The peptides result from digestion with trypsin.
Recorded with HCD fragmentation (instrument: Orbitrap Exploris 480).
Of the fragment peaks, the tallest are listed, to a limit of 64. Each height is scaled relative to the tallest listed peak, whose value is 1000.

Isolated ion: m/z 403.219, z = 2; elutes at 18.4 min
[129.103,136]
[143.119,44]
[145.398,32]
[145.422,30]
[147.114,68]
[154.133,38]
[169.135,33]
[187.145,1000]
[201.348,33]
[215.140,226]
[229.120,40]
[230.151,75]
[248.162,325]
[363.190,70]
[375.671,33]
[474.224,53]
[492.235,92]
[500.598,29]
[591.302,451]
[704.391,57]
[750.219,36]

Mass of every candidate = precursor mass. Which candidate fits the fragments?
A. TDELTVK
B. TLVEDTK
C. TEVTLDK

B, which is TLVEDTK.

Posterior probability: 99%
Identified fragments: [(129.103, "y1-H2O"), (147.114, "y1"), (187.145, "a2"), (215.140, "b2"), (229.120, "VE internal"), (230.151, "y2-H2O"), (248.162, "y2"), (363.190, "y3"), (474.224, "y4-H2O"), (492.235, "y4"), (591.302, "y5"), (704.391, "y6")]